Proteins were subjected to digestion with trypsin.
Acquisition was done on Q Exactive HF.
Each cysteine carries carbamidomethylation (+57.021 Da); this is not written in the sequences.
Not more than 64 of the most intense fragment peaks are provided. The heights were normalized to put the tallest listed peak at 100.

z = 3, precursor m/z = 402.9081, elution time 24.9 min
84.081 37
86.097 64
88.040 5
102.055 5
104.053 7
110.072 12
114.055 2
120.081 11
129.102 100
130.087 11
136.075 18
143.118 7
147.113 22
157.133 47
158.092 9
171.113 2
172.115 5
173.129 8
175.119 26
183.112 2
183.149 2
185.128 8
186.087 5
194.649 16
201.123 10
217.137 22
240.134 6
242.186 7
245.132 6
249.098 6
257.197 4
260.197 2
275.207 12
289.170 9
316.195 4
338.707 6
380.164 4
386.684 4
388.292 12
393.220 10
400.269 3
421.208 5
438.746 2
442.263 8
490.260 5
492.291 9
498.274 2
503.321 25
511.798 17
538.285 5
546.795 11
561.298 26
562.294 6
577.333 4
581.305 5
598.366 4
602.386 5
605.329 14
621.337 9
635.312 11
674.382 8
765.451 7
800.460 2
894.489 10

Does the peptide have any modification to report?
No, none to report.

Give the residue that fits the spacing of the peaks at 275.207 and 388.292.
The gap is 113.085, which matches leucine or isoleucine (L/I), residue mass 113.084.

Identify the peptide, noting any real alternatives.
{"AIKEYVDLKK": 0.99}

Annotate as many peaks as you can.
* 84.081 = immonium K-NH3
* 86.097 = immonium L/I
* 88.040 = immonium D
* 102.055 = immonium E
* 129.102 = y1-H2O
* 130.087 = y1-NH3
* 136.075 = immonium Y
* 147.113 = y1
* 157.133 = a2
* 185.128 = b2
* 194.649 = y3++
* 257.197 = y2-H2O
* 275.207 = y2
* 388.292 = y3
* 421.208 = internal KEY
* 438.746 = y7-H2O++
* 442.263 = b4
* 503.321 = y4
* 511.798 = y8++
* 577.333 = a5
* 602.386 = y5
* 605.329 = b5
* 765.451 = y6
* 894.489 = y7

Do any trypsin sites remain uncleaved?
The count is 2, after K3 and K9.

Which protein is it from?
Fructose-1,6-bisphosphatase isozyme 2 (100114529, A0A7M7IPB6), residues 226 to 235.

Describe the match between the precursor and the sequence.
Calc. m/z 402.9079, error +0.4 ppm.